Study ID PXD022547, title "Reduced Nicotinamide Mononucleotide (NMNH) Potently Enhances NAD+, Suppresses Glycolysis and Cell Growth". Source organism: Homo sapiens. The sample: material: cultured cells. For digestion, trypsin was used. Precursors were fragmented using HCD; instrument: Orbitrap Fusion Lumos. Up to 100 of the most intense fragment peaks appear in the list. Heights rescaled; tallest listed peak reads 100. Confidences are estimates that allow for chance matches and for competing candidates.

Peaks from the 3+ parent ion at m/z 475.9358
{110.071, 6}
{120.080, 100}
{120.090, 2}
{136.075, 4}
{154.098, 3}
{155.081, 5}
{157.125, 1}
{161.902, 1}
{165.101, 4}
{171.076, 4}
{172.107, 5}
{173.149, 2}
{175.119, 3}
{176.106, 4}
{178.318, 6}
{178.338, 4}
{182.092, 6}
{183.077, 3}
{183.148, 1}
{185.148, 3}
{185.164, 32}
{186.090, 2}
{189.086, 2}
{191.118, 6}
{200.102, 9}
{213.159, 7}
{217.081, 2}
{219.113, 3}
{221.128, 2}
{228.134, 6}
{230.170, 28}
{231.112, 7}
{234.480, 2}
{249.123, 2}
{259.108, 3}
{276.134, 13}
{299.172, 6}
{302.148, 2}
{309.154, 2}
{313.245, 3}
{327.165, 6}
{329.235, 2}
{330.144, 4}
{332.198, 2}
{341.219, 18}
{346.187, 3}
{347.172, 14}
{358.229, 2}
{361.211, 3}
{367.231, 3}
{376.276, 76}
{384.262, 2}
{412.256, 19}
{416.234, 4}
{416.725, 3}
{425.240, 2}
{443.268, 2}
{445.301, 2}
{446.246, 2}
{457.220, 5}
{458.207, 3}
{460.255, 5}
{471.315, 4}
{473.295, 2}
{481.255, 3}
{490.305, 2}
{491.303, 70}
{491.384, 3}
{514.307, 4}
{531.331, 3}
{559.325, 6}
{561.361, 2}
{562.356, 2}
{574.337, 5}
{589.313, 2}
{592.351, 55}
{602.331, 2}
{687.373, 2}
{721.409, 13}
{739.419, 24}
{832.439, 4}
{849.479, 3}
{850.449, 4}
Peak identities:
- 376.276: y1 +K[TMT6plex]
- 491.303: y2 +D
- 592.351: y3 +T
- 739.419: y4 +F
- 213.159: b2 +LV
- 341.219: b3 +Q
- 412.256: b4 +A
- 559.325: b5 +F
- 473.295: y2-H2O
- 574.337: y3-H2O
- 721.409: y4-H2O
- 361.211: y4-H2O++
- 850.449: y5-NH3
- 425.240: y5-H2O++
- 185.164: a2
- 384.262: a4
- 531.331: a5
- 172.107: internal QA-CO
- 189.086: internal TD-CO
- 191.118: internal AF-CO
- 200.102: internal QA
- 217.081: internal TD
- 219.113: internal AF
- 221.128: internal FT-CO
- 228.134: internal VQ
- 231.112: internal FT-H2O
- 249.123: internal FT
- 276.134: internal FQ
- 299.172: internal VQA
- 347.172: internal QAF
- 120.080: imm F
- 230.170: tag ion
Candidates:
- LVQAFQFTDK[TMT6plex]: 99%
Monoisotopic mass: 1424.7867 Da | Precursor error: -0.8 ppm | Cleavages seen: 8 of 9 | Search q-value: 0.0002 | Organism: Homo sapiens | Measured neutral mass: 1424.786 Da | Residues the ladder does not order: L1-V2